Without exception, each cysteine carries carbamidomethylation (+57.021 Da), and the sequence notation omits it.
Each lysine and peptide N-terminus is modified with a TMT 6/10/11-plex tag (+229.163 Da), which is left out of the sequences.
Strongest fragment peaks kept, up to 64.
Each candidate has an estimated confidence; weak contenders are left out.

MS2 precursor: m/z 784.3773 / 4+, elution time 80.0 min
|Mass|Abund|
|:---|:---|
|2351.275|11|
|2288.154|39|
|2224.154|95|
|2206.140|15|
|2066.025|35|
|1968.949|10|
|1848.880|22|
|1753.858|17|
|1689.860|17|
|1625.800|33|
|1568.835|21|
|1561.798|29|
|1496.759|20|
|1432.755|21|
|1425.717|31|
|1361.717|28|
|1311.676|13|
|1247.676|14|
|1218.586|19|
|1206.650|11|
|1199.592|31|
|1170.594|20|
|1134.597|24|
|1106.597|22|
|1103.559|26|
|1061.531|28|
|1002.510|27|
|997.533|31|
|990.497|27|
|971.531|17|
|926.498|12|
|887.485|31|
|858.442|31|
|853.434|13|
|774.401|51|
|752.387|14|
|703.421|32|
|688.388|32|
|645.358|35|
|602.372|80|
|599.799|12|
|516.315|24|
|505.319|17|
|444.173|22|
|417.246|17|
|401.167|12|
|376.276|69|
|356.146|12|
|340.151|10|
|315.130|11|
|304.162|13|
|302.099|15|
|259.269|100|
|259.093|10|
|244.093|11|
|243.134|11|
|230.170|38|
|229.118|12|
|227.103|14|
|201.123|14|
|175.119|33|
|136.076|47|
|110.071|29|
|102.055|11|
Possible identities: {"M(+15.99)LFDTHAHLNAEQYDTDLEEVIER": 0.99}
Elemental formula: C133[13C]4H209N34[15N]O47S
Precursor error: -2.1 ppm
Cleavages seen: 20 of 23
Protein: Uncharacterized metal-dependent hydrolase YabD (yabD, P37545)
Position in protein: 1-24
Species: Bacillus subtilis
Precursor neutral mass: 3133.480 Da
Fragment matches: 102.055: imm(E) | 110.071: imm(H) | 136.076: imm(Y) | 175.119: y1 | 230.170: cleaved tag | 304.162: y2 | 315.130: internal NAE | 417.246: y3 | 516.315: y4 | 599.799: b8²⁺ | 645.358: y5 | 688.388: b4-CH4SO | 752.387: b4 | 774.401: y6 | 853.434: b5 | 887.485: y7 | 926.498: b6-CH4SO | 990.497: b6 | 997.533: b7-CH4SO | 1002.510: y8 | 1061.531: b7 | 1103.559: y9 | 1134.597: b8-CH4SO | 1218.586: y10 | 1247.676: b9-CH4SO | 1311.676: b9 | 1361.717: b10-CH4SO | 1425.717: b10 | 1432.755: b11-CH4SO | 1496.759: b11 | 1561.798: b12-CH4SO | 1625.800: b12 | 1689.860: b13-CH4SO | 1753.858: b13

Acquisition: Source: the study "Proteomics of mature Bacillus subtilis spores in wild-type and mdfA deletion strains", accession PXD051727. Species sampled: Bacillus subtilis PY79. The sample: strain: PY79; material: mature spores; extract: high pH reversed-phase peptide fraction; fraction: 1. The protease used was trypsin. Run on Orbitrap Fusion.